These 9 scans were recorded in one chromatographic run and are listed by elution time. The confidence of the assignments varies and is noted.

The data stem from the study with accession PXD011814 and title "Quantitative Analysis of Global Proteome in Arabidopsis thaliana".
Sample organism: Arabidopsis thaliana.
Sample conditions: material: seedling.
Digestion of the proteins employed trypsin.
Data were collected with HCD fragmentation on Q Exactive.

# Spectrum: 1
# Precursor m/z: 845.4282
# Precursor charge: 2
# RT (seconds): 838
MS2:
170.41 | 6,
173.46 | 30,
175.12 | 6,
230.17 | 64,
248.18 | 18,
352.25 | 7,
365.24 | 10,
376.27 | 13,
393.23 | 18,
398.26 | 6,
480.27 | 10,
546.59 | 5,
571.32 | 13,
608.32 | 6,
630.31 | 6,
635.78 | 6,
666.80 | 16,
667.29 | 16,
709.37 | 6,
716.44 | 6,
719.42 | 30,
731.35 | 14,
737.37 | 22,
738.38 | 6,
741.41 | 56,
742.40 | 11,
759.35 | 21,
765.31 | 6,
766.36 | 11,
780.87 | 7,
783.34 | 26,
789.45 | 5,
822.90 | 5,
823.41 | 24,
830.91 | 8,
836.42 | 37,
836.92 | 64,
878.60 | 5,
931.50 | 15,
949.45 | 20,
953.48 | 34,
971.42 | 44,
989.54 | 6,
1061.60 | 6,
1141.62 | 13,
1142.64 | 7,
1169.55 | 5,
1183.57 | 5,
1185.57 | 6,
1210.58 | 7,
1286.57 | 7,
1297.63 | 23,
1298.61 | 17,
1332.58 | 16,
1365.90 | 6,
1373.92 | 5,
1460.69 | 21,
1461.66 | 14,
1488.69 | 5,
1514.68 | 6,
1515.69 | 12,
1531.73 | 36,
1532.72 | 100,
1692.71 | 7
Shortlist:
  [+229.1629]-YSQEPDNQTK[+229.1629] and a sodium ion in place of a proton (+21.982 Da), position not fixed by the fragments - probable, 90%
Peak labels:
230.17 tag ion
365.24 a1
376.27 y1
393.23 b1
480.27 b2
608.32 b3
709.37 a4
719.42 y4
737.37 b4
836.42 parent-18(2+)
836.92 parent-17(2+)
953.48 y6
971.42 b6
1210.58 y8
1297.63 y9

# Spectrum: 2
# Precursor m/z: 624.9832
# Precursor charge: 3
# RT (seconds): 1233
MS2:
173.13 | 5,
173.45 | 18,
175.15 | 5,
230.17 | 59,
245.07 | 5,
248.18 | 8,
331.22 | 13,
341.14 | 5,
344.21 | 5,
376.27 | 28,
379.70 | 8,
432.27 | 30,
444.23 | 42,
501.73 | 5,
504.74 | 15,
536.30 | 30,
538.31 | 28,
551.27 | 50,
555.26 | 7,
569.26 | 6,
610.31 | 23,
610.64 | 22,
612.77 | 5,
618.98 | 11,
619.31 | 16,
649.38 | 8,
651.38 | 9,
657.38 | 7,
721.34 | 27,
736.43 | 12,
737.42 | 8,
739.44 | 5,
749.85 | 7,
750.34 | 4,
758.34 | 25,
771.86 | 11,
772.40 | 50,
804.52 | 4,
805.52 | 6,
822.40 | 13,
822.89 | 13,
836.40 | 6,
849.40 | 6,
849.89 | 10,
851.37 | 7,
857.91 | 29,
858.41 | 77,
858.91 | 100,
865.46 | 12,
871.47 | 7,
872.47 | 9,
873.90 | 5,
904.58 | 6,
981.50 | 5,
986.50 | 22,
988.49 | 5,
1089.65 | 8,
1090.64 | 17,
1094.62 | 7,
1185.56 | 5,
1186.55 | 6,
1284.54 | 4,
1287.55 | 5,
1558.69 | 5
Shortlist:
  [+229.1629]-TTPQDVDESIC[+57.0215]K[+229.1629], carrying a sodium ion in place of a proton (+21.982 Da) at an undetermined site - probable, 90%
Peak labels:
230.17 tag ion
331.22 b1
376.27 y1
432.27 b2
444.23 y5(2+)
501.73 y6(2+)
536.30 y2
551.27 y7(2+)
618.98 parent-18(3+)
619.31 parent-17(3+)
649.38 y3
657.38 b4
721.34 y10(2+)
736.43 y4
771.86 y11(2+)
772.40 b5
871.47 b6
986.50 b7

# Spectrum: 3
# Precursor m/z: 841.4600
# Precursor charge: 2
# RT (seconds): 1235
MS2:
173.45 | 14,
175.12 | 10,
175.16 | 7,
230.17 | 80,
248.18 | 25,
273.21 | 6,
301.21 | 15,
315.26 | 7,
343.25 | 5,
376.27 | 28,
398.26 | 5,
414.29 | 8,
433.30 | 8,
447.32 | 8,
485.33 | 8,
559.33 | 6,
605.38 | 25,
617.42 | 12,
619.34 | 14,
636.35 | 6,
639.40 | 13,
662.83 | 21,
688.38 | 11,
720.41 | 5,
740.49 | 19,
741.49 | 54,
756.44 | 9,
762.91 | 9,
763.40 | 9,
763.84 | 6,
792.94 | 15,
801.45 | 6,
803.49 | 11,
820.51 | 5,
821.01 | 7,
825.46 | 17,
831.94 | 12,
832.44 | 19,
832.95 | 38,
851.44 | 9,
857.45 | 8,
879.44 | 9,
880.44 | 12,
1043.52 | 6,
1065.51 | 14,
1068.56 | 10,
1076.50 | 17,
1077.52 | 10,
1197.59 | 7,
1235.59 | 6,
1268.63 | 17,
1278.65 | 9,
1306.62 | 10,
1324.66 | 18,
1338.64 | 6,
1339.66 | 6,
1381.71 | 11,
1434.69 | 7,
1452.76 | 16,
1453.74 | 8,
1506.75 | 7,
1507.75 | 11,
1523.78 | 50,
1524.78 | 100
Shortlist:
  [+229.1629]-ALAENEGEGIAK[+229.1629] with a sodium ion in place of a proton (+21.982 Da) (unlocalised) - uncertain, 45%
  [+229.1629]-ALAENEGEGLAK[+229.1629], carrying a sodium ion in place of a proton (+21.982 Da) at an undetermined site - uncertain, 45%
These differ only by I and L, which have the same mass.
Peak labels (best match):
230.17 tag ion
273.21 a1
301.21 b1
376.27 y1
414.29 b2
447.32 y2
485.33 b3
617.42 y4
825.46 y6
832.44 parent-18(2+)
832.95 parent-17(2+)
857.45 b6
1065.51 b8
1068.56 y8
1197.59 y9
1235.59 b10
1268.63 y10
1381.71 y11

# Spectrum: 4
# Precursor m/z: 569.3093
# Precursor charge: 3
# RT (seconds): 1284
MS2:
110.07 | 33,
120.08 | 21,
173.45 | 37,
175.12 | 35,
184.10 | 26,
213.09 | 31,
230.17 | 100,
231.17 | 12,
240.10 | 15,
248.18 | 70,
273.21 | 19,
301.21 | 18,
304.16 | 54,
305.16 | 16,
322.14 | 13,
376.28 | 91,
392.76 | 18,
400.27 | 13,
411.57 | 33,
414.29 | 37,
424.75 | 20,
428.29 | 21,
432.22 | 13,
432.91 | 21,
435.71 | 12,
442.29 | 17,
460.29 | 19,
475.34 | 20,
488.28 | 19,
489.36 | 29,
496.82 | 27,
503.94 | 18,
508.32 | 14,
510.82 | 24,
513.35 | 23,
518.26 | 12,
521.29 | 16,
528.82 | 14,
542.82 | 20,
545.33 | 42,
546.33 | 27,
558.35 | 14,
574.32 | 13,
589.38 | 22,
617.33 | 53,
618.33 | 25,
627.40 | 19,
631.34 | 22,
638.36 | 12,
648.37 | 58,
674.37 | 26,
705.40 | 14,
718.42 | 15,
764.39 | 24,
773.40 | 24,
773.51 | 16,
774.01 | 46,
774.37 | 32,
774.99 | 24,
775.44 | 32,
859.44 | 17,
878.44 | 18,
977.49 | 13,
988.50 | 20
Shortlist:
  [+229.1629]-AIMEQQGVVVDER at M+3 - secure, 98%
Chemical formula: C69[13C]4H124N19[15N]O24S
Order not shown by the fragments: G7-V8, V10-D11
Peak labels:
175.12 y1
230.17 tag ion
231.17 tag ion+i
273.21 a1
301.21 b1
304.16 y2
414.29 b2
518.26 y4
545.33 b3
617.33 y5
674.37 b4
773.40 y7

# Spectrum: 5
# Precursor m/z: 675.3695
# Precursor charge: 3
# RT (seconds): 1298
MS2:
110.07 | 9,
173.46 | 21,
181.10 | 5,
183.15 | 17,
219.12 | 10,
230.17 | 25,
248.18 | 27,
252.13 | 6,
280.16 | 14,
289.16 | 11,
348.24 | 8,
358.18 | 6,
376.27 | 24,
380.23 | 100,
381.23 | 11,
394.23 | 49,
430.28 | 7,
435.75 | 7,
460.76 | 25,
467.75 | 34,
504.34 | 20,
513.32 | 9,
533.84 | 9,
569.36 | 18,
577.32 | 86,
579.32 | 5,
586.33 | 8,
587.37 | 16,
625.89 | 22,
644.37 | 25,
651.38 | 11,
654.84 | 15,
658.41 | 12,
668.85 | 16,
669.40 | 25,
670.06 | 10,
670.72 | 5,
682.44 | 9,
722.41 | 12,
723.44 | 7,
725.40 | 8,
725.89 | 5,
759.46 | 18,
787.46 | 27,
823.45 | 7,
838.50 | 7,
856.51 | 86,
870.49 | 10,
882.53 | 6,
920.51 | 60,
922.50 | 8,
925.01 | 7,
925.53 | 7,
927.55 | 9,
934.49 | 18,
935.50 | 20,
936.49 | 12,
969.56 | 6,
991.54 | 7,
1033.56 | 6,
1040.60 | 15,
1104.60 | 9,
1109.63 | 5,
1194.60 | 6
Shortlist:
  [+229.1629]-ISM[+31.9898]PIMVAPTAM[+15.9949]QK[+229.1629] - uncertain, 55%
  [+229.1629]-ISMPIM[+31.9898]VAPTAM[+15.9949]QK[+229.1629] - outside chance, 35%
Positional isomers that this scan does not fully resolve.
Peak labels (best match):
230.17 tag ion
376.27 y1
430.28 b2
460.76 y6(2+)
504.34 y2
587.37 y3-64
651.38 y3
658.41 y4-64
722.41 y4
759.46 y5-64
823.45 y5
856.51 y6-64
920.51 y6
927.55 y7-64
934.49 b6
935.50 b6+i
991.54 y7
1033.56 b7
1104.60 b8

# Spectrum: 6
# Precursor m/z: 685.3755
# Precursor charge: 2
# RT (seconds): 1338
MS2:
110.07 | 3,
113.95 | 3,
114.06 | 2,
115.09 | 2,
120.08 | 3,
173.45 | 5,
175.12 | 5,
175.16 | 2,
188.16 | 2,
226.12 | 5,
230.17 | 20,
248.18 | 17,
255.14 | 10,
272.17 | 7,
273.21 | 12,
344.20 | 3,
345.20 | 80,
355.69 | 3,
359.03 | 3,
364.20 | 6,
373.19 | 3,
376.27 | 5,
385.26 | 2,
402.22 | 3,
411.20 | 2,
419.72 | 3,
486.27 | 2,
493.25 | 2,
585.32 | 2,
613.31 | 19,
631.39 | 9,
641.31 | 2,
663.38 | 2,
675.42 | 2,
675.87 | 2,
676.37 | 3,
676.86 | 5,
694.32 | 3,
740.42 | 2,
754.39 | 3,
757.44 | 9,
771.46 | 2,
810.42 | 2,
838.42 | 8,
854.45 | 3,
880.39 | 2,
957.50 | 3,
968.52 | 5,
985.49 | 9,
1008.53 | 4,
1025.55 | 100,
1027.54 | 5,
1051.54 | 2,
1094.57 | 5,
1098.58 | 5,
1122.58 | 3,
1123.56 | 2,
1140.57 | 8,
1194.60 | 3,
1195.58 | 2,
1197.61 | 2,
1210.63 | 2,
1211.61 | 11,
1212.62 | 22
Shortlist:
  [+229.1629]-N[+0.9840]GPNPQFLPR - secure, 99%
Chemical formula: C59[13C]4H97N16[15N]O17
Mass error: +0.8 ppm
Order not shown by the fragments: P3-N4, P5-Q6
Peak labels:
120.08 imm(F)
175.12 y1
226.12 internal PQ
230.17 tag ion
255.14 y2-17
272.17 y2
345.20 b1
373.19 internal PQF
385.26 y3
402.22 b2
486.27 internal PQFL
585.32 a4
613.31 b4
676.37 parent-18(2+)
676.86 parent-17(2+)
757.44 y6
810.42 a6
838.42 b6
854.45 y7-17
957.50 a7
968.52 y8
985.49 b7
1008.53 y9-17
1025.55 y9
1098.58 b8

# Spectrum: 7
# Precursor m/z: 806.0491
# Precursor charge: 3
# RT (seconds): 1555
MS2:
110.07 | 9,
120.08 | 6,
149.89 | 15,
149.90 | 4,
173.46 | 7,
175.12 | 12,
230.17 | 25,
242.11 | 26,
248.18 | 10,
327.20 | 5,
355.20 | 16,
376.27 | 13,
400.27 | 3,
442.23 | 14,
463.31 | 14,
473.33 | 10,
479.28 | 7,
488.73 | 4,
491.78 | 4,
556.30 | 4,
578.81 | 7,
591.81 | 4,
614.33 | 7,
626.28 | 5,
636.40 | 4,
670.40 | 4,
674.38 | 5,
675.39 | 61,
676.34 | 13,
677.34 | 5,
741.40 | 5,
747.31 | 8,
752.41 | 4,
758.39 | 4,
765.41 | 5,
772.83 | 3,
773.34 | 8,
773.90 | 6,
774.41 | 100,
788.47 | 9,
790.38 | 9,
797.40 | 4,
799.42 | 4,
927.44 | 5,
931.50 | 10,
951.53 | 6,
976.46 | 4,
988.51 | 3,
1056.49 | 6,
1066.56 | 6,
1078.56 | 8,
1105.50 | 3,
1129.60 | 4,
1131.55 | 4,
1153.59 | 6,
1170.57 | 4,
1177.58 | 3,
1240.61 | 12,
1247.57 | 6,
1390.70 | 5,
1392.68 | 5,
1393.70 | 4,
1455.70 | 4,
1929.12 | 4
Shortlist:
  [+229.1629]-GIDENW[+31.9898]EAALEHNPEGFAR - probable, 90%
Chemical formula: C102[13C]4H155N28[15N]O36
Mass error: -1.6 ppm
Order not shown by the fragments: G1-I2, D3-N5, P14-A18
Peak labels:
110.07 imm(H)
120.08 imm(F)
175.12 y1
230.17 tag ion
400.27 b2
676.34 y6
758.39 b5
790.38 y7
927.44 y8
976.46 b6
1056.49 y9
1105.50 b7
1240.61 y11
1247.57 b9

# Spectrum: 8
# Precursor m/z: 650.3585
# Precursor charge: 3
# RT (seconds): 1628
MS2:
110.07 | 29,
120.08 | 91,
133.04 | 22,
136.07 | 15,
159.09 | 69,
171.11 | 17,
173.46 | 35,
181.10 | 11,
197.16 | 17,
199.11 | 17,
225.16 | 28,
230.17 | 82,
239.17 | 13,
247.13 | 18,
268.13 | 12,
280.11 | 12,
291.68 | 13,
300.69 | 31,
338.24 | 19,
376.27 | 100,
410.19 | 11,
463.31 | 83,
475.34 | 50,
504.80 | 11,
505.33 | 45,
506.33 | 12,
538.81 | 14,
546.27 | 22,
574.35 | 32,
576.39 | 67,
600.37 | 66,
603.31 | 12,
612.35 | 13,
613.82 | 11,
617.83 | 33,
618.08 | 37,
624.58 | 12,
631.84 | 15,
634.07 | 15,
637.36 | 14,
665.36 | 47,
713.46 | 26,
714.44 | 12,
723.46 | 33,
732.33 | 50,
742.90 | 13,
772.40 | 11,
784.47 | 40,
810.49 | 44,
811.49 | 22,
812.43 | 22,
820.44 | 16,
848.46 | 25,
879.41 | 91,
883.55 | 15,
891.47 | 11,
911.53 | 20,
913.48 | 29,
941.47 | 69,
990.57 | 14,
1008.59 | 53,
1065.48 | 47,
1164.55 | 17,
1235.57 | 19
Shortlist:
  K[+229.1629]FC[+57.0215]FEPTSFTVK[+229.1629] - probable, 95%
Chemical formula: C86[13C]8H143N17[15N]2O23S
Mass error: +0.1 ppm
Order not shown by the fragments: K1-F2
Peak labels:
120.08 imm(F)
133.04 imm(C(cam))
230.17 tag ion
376.27 y1
475.34 y2
504.80 y7(2+)
505.33 b2
576.39 y3
637.36 a3
665.36 b3
723.46 y4
810.49 y5
812.43 b4
911.53 y6
913.48 a5
941.47 b5
1008.59 y7

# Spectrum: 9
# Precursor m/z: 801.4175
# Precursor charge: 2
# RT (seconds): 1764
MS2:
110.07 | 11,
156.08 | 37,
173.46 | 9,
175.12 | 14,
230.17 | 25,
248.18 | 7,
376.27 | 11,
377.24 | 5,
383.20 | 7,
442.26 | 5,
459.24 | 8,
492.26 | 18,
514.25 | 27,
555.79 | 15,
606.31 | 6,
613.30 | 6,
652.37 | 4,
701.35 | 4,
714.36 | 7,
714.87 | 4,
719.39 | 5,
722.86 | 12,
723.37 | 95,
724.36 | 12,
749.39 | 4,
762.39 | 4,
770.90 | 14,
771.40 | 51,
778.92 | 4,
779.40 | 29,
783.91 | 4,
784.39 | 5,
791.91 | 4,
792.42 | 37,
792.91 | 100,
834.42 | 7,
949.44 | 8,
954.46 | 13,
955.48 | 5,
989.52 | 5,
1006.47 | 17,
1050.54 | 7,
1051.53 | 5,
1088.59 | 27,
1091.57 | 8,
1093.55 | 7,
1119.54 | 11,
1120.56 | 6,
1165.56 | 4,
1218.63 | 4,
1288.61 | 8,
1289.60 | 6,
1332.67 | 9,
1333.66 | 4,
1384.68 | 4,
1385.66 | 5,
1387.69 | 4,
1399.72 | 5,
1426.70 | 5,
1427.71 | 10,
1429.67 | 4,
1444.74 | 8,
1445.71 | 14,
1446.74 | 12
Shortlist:
  [+229.1629]-FDVGNVVMVTGGR + a sodium ion in place of a proton (+21.982 Da) (site open) - probable, 90%
Peak labels:
175.12 y1
230.17 tag ion
377.24 b1
514.25 b2
613.30 y12(2+)
719.39 y7
784.39 b5
792.42 parent-18(2+)
792.91 parent-17(2+)
989.52 y10
1088.59 y11
1399.72 a12
1427.71 b12